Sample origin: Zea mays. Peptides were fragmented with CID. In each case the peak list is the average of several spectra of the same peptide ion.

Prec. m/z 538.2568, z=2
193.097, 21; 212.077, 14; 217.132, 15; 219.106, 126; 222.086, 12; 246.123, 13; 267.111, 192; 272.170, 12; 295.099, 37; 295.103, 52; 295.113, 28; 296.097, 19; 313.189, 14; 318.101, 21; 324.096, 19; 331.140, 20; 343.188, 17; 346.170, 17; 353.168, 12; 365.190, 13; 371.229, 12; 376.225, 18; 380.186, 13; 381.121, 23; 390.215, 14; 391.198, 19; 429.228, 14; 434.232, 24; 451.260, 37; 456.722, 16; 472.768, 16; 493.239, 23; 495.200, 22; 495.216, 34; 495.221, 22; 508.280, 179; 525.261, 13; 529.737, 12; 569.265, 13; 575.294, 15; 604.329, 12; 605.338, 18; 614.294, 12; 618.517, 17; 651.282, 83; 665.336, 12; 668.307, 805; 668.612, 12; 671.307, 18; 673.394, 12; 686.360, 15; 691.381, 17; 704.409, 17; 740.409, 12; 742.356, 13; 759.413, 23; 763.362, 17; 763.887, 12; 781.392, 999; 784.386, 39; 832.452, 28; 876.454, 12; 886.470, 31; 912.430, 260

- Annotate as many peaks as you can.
  y6	781.39
y5	668.31
y7	912.43
a2	267.11
y4	508.28
y5-NH3	651.28
y3	451.26
y3-NH3	434.23
internal C[Carbamidomethyl]GY	381.12
internal LC[Carbamidomethyl]G	331.14
y6++	391.20
y7++	456.72
precursor-NH3++	529.74

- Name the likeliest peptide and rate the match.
  YMLC[Carbamidomethyl]GYLR
How sure: 0.99
Competing matches: nothing close

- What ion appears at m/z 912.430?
  Peak m/z 912.430 -> y7: the last 7 residues (MLCGYLR), charge 1+.

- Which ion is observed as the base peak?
  The identity of the m/z 781.392 peak is y6: the last 6 residues (LCGYLR), charge 1+.

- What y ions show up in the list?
  y3, y4, y5, y6 and y7.